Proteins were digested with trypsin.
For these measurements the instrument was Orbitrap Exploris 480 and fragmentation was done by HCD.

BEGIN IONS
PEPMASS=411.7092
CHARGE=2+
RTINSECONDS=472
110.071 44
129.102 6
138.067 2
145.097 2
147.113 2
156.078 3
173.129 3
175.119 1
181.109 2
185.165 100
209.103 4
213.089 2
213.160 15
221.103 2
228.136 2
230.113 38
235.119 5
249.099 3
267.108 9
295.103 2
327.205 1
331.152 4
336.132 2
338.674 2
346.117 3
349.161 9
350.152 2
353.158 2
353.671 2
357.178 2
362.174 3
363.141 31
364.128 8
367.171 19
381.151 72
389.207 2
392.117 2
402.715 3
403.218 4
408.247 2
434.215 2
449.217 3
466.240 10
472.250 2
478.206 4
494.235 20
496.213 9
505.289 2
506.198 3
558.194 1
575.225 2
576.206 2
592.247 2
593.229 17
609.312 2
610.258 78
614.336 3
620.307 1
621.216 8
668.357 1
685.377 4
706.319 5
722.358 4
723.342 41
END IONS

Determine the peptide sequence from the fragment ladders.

The precursor m/z of 411.7092 at charge 2+ translates to a neutral mass of 821.404 Da.

Beginning at water plus a proton (19.018), read the y ions from the C-terminus:
y2 230.113: +211.095 = a gap that fits N + P (order open)
y3 367.171: +137.058 = H
y4 496.213: +129.042 = E
y5 610.258: +114.045 = N
y6 723.342: +113.084 = L/I
Whole peptide (MH+) minus the last y ion: 99.07 = V

Start at 1.007 (a proton) and follow the b series from the N-terminus:
b2 213.160: +212.153 = a gap that fits L/I + V (order open)
b3 327.205: +114.045 = N

Partial sequence: VLNEH[gap 211.095]. L = Leu or Ile.

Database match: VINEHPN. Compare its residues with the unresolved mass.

Gap 211.095 -> PN (211.096)
The whole peptide comes to 821.403 Da, against 821.404 measured.

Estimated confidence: almost certain, 99%
Peaks accounted for: 110.071 = imm H; 185.165 = a2+; 213.089 = y2-NH3+; 213.160 = b2+; 228.136 = internal IN; 230.113 = y2+; 235.119 = internal HP; 249.099 = internal EH-H2O; 267.108 = internal EH; 327.205 = b3+; 349.161 = y3-H2O+; 357.178 = internal INE; 362.174 = y6++; 363.141 = internal NEH-H2O; 367.171 = y3+; 381.151 = internal NEH; 478.206 = y4-H2O+; 494.235 = internal INEH; 496.213 = y4+; 592.247 = y5-H2O+; 593.229 = y5-NH3+; 610.258 = y5+; 706.319 = y6-NH3+; 723.342 = y6+